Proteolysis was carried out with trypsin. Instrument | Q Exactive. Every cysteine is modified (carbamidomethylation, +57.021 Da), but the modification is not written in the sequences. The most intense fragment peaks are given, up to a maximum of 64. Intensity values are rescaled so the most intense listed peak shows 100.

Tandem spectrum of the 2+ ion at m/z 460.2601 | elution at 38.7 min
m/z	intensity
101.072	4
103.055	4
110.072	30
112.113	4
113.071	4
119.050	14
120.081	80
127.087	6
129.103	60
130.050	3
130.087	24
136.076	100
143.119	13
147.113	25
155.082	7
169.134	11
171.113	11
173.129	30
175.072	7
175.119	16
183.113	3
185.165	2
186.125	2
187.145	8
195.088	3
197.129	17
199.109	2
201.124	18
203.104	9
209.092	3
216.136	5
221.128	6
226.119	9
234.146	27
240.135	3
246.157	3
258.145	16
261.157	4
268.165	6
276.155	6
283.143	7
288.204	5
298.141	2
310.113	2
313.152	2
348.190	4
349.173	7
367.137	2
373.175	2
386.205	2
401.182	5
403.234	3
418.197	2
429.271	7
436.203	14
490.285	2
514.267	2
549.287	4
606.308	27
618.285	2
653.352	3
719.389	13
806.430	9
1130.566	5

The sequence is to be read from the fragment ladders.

In neutral form, the 2+ precursor at m/z 460.2601 has a mass of 918.506 Da.

The y ladder begins at 19.018 (water plus a proton) and is read from the C-terminus:
y1 147.113: +128.095 = K
y2 234.146: +87.033 = S
y3 349.173: +115.027 = D
y4 436.203: +87.030 = S
y5 549.287: +113.084 = L/I
y6 606.308: +57.021 = G
y7 719.389: +113.081 = L/I
y8 806.430: +87.041 = S
Going from the last y ion to the whole peptide (MH+): 113.08 = L/I

LSLGLSDSK is the matched peptide, and its calculated mass is 918.502 Da. Caveat: nothing in these steps tells L from I.

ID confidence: 0.99
What each peak is:
* 129.103 = y(1)-18
* 130.087 = y(1)-17
* 147.113 = y(1)
* 173.129 = a(2)
* 183.113 = b(2)-18
* 201.124 = b(2)
* 216.136 = y(2)-18
* 234.146 = y(2)
* 240.135 = int. SLG-18
* 258.145 = int. SLG
* 349.173 = y(3)
* 373.175 = int. GLSD
* 418.197 = y(4)-18
* 436.203 = y(4)
* 549.287 = y(5)
* 606.308 = y(6)
* 719.389 = y(7)
* 806.430 = y(8)